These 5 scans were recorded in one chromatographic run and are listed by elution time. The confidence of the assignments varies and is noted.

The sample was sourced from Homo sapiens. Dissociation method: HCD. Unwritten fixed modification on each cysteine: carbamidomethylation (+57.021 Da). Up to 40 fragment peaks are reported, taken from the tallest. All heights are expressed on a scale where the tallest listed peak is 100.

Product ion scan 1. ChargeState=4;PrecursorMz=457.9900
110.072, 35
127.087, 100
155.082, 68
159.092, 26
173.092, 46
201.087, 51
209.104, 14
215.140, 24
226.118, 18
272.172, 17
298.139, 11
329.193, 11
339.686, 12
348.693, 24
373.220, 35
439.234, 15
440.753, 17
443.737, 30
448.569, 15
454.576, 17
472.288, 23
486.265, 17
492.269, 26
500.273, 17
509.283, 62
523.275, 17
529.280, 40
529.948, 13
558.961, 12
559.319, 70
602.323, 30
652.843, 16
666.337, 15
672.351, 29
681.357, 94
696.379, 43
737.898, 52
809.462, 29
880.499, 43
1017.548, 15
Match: GPAELGTWHALHSVTPR [0.90]
Formula: C82H125N25O23
Error: -3.9 ppm
Neutral mass: 1827.931 Da
Labelled peaks:
mz,ion
272.172,y2
373.220,y3
472.288,y4
559.319,y5
696.379,y6
348.693,y6++
809.462,y7
880.499,y8
440.753,y8++
509.283,y9++
602.323,y10++
652.843,y11++
681.357,y12++
454.576,y12+++
737.898,y13++
492.269,y13+++
558.961,y15+++
443.737,y16++++
155.082,b2
226.118,b3
339.686,y6-H2O++
500.273,y9-H2O++
672.351,y12-H2O++
127.087,a2
173.092,AE-CO internal
201.087,AE internal
209.104,HA internal
298.139,PAE internal
110.072,imm. H
159.092,imm. W

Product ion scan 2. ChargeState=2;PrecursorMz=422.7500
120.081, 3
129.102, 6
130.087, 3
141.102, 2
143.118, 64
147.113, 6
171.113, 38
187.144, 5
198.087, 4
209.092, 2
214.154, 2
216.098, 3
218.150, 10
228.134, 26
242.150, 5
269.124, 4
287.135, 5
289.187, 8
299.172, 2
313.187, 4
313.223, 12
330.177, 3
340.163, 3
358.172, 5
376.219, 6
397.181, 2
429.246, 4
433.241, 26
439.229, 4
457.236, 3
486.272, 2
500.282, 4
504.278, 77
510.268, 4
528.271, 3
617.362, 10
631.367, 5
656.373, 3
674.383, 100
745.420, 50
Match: VAGIAGSAAK [0.99]
Formula: C36H65N11O12
Error: +4.8 ppm
Neutral mass: 843.485 Da
Labelled peaks:
mz,ion
147.113,y1
218.150,y2
289.187,y3
376.219,y4
433.241,y5
504.278,y6
617.362,y7
674.383,y8
745.420,y9
171.113,b2
228.134,b3
129.102,y1-H2O
130.087,y1-NH3
486.272,y6-H2O
656.373,y8-H2O
143.118,a2
198.087,AGS-H2O internal
216.098,AGS internal
242.150,AGI internal
287.135,AGSA internal
299.172,GIAG internal
313.187,AGIA internal

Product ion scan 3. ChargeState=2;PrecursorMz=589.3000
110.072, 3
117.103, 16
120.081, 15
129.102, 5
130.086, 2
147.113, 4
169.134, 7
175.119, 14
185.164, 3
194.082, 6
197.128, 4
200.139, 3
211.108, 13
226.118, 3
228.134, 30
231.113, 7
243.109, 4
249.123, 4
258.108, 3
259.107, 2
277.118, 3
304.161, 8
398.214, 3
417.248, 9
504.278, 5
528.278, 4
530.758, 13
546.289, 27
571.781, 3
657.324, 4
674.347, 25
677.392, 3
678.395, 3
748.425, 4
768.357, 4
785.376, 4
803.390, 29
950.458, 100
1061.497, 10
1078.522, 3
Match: VQFEQEIER [0.90]
Formula: C51H80N14O18
Error: +6.7 ppm
Neutral mass: 1176.585 Da
Labelled peaks:
mz,ion
175.119,y1
304.161,y2
417.248,y3
546.289,y4
674.347,y5
803.390,y6
950.458,y7
1078.522,y8
228.134,b2
528.278,y4-H2O
657.324,y5-NH3
785.376,y6-H2O
1061.497,y8-NH3
530.758,y8-H2O++
211.108,b2-NH3
200.139,a2
249.123,FE-CO internal
258.108,EQ internal
259.107,FE-H2O internal
277.118,FE internal
120.081,imm. F

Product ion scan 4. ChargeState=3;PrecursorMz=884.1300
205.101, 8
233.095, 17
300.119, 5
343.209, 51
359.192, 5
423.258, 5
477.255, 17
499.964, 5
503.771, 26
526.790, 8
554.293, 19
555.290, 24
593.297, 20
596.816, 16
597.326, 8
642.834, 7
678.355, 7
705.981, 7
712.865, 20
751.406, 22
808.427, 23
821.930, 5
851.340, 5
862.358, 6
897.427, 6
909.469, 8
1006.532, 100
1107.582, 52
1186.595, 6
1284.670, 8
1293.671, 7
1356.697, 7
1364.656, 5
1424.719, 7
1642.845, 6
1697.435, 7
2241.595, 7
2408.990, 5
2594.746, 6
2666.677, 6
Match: EFLAN[+0.9840]ARALEAVASVTPTGPVPDPAR [0.75] or EFLANARALEAVASVTPTGPVPDPAR with an M+1 precursor [0.15]
Neutral mass: 2649.368 Da
Labelled peaks (top candidate):
mz,ion
343.209,y3
555.290,y5
751.406,y7
808.427,y8
909.469,y9
1006.532,y10
503.771,y10++
1107.582,y11
554.293,y11++
1293.671,y13
359.192,ASVT internal

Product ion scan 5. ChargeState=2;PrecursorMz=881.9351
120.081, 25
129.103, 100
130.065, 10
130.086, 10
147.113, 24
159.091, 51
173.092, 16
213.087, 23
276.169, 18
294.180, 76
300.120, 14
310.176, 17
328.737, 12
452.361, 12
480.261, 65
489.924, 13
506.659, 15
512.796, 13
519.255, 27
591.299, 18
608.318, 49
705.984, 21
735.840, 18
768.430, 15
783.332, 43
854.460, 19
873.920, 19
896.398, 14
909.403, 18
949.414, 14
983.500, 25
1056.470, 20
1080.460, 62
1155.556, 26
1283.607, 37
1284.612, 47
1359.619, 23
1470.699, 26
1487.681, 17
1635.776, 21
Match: KFQDNFEFVQWFK [0.99]
Formula: C87H115N19O21
Error: +2.4 ppm
Neutral mass: 1761.856 Da
Labelled peaks:
mz,ion
147.113,y1
294.180,y2
480.261,y3
608.318,y4
854.460,y6
983.500,y7
1359.619,y10
1487.681,y11
276.169,b2
519.255,b4
909.403,b7
1056.470,b8
1155.556,b9
1283.607,b10
129.103,y1-H2O
130.086,y1-NH3
591.299,y4-NH3
735.840,y11-NH3++
120.081,imm. F
159.091,imm. W
1284.612,b10 isotope